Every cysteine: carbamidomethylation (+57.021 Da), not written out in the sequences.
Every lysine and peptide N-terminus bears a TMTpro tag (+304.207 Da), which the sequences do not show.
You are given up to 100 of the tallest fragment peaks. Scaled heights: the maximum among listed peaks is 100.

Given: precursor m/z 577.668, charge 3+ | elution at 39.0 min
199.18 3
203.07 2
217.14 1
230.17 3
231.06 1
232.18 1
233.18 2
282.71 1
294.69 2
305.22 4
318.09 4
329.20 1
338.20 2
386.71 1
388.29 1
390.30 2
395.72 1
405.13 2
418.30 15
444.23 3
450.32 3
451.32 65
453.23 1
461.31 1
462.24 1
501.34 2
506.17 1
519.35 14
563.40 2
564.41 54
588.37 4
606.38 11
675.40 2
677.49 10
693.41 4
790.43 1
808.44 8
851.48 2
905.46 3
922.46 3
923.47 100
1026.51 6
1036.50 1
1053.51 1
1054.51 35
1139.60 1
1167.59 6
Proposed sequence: LTSSDDMLIK (firm)
Mods: only the fixed ones
Formula: C63[13C]14H133N13[15N]4O24S
Explained intensity: 90%
Protein match: Coatomer subunit beta' (Copb2, O55029)
Position in protein: 115-124
Protein's organism: Mus musculus
Assignments:
mz,ion
451.32,y1
564.41,y2
282.71,y2 2+
677.49,y3
418.30,b1
519.35,b2
606.38,b3
693.41,b4
808.44,b5
923.47,b6
1054.51,b7
1167.59,b8
501.34,b2-H2O
588.37,b3-H2O
675.40,b4-H2O
790.43,b5-H2O
905.46,b6-H2O
1036.50,b7-H2O
390.30,a1
1026.51,a7
1139.60,a8
203.07,int(SD)
231.06,int(DD)
318.09,int(SDD)
405.13,int(SSDD)
305.22,tag ion

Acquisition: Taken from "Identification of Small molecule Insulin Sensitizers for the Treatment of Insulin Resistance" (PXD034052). Species: Mus musculus. The sample: multiplex: pooled TMTpro-16plex channels of mixed experimental conditions. The protease here was trypsin. Peptides were fragmented with HCD and the spectra were recorded on Orbitrap Eclipse.